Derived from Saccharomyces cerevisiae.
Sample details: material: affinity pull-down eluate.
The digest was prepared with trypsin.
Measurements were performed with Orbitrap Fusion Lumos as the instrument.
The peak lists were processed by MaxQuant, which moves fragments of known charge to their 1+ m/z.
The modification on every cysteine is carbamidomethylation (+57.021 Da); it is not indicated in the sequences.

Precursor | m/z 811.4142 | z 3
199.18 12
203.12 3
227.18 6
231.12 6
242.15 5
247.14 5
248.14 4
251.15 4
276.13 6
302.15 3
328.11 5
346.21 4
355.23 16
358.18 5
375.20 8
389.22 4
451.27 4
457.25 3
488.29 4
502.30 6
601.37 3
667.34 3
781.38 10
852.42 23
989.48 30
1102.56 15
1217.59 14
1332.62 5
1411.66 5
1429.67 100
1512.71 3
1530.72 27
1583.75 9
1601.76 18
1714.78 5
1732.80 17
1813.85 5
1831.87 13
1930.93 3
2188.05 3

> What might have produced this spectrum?
1. IIQFVVMATPDDLHANSEYIR, probability 0.99

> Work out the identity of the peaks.
y3 (451.27), y5 (667.34), y6 (781.38), y7 (852.42), y8 (989.48), y9 (1102.56), y10 (1217.59), y11 (1332.62), y12 (1429.67), y13 (1530.72), y14 (1601.76), y15 (1732.80), y16 (1831.87), y17 (1930.93), b2 (227.18), b3 (355.23), b4 (502.30), b5 (601.37), y12-H2O (1411.66), y13-H2O (1512.71), y14-H2O (1583.75), y15-H2O (1714.78), y16-H2O (1813.85), y19-H2O (2188.05), a2 (199.18), internal VM-CO (203.12), internal VM (231.12), internal IQ (242.15), internal FV (247.14), internal QF-CO (248.14), internal LH (251.15), internal QF (276.13), internal VMA (302.15), internal PDD (328.11), internal FVV (346.21), internal QFV (375.20), internal IQF (389.22), internal IQFV (488.29)

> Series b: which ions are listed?
b2, b3, b4 and b5.